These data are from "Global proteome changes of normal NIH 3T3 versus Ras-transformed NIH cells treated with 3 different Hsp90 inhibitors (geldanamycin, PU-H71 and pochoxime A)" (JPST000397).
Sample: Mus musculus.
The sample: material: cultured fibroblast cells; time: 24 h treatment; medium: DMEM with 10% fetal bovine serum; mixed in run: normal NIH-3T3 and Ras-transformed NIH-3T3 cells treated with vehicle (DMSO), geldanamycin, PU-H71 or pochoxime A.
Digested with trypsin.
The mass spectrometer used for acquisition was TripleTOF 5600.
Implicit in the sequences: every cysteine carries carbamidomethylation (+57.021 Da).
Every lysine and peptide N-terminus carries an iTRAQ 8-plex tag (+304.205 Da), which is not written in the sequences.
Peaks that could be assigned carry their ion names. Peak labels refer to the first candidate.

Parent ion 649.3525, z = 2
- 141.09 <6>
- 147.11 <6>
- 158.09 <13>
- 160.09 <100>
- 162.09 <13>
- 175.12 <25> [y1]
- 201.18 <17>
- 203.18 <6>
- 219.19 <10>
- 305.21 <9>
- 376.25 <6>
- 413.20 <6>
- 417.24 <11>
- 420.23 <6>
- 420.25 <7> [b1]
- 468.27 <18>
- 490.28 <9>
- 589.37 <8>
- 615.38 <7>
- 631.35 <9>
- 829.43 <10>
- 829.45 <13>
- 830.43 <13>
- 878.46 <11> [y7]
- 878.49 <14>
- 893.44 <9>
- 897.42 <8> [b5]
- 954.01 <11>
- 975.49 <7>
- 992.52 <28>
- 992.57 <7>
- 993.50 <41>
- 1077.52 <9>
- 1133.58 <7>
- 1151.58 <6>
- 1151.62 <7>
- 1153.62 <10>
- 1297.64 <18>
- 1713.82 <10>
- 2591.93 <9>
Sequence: DFNSELLR
Match confidence: 90%
Modifications: only the fixed ones
Formula: C50[13C]7H92N15[15N]O18
Theoretical neutral mass: 1296.6981 Da
Matched intensity: 9%
Cleavages seen: 3 of 7
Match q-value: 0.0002
Protein match: Mediator of RNA polymerase II transcription subunit 17 (Med17, Q8VCD5)
Residues: 180-187
Residues whose order the peaks leave open: F2-E5